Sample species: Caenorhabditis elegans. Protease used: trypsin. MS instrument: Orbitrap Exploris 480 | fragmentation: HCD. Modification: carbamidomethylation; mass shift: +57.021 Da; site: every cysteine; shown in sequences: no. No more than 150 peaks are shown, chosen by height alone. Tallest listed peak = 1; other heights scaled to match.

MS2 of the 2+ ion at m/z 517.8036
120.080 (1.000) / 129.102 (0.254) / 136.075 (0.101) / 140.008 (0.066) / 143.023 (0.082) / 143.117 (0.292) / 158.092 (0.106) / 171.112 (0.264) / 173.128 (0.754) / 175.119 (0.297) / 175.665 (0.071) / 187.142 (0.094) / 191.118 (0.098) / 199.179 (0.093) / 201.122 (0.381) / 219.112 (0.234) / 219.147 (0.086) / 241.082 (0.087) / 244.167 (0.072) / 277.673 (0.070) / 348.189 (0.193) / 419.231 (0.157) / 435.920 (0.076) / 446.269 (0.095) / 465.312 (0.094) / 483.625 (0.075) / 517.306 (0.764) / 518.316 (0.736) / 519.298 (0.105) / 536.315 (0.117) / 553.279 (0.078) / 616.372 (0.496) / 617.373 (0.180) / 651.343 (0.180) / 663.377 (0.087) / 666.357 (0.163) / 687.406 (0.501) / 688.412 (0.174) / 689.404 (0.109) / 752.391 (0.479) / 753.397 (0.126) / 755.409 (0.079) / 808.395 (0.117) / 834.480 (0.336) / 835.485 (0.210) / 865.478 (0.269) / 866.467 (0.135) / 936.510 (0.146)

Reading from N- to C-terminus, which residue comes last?
It is arginine (R).

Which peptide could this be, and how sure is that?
{"SLFAVATAVR": "almost certain"}

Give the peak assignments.
120.08 -> imm. F; 143.12 -> internal AV-CO; 158.09 -> y1-NH3; 171.11 -> internal AV; 173.13 -> a2; 175.12 -> y1; 191.12 -> internal FA-CO; 201.12 -> b2; 219.11 -> internal FA; 348.19 -> b3; 419.23 -> b4; 446.27 -> y4; 616.37 -> y6; 617.37 -> y6 isotope; 687.41 -> y7; 688.41 -> y7 isotope; 834.48 -> y8; 835.49 -> y8 isotope

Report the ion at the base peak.
The peak at m/z 120.080 belongs to imm. F, i.e. the immonium ion of phenylalanine.

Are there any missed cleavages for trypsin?
Zero missed sites.